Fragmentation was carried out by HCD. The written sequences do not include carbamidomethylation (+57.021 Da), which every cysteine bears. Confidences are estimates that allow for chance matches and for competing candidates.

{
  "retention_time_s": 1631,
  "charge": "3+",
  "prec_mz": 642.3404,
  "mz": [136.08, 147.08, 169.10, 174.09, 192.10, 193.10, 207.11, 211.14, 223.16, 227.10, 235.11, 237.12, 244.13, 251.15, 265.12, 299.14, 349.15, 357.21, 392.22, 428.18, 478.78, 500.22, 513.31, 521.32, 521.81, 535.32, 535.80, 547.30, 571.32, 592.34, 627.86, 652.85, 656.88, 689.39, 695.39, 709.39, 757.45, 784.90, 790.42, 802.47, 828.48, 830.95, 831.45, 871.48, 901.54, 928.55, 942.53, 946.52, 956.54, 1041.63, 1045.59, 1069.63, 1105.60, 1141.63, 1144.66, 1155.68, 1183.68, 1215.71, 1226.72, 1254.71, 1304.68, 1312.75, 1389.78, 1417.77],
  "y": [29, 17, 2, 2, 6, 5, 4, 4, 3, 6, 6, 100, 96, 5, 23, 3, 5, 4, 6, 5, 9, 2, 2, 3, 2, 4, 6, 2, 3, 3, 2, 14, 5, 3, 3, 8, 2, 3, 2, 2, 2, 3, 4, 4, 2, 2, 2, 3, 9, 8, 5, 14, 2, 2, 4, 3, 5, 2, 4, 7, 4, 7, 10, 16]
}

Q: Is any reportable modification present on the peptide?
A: No.

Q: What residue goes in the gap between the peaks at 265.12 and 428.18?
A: The residue mass of tyrosine (Y) is 163.06, which matches the gap of 163.06.

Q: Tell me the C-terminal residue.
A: It is glutamine (Q).

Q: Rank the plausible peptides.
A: TYYANPAVVRPHAQIPQ (0.99)

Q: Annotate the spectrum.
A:
  136.08 imm Y
  147.08 y1
  169.10 internal PA
  207.11 internal YA-CO
  211.14 internal IP
  227.10 y2-NH3
  235.11 internal YA
  237.12 a2
  244.13 y2
  265.12 b2
  349.15 internal YAN
  357.21 y3
  428.18 b3
  547.30 internal PHAQI
  656.88 y12++
  784.90 b14++
  790.42 y7
  830.95 y15++
  831.45 y15++ isotope
  946.52 y8
  1045.59 y9
  1144.66 y10
  1215.71 y11
  1312.75 y12

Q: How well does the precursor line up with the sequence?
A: The error is +2.0 ppm relative to the theoretical m/z of 642.3391.

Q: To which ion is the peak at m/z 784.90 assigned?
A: m/z 784.90 corresponds to b14++, i.e. the first 14 residues (TYYANPAVVRPHAQ), charge 2+.

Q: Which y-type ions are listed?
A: y1, y2, y3, y7, y8, y9, y10, y11, y12 and y15.

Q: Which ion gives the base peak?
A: What appears at m/z 237.12 is a2, namely the first 2 residues (TY), charge 1+, minus CO.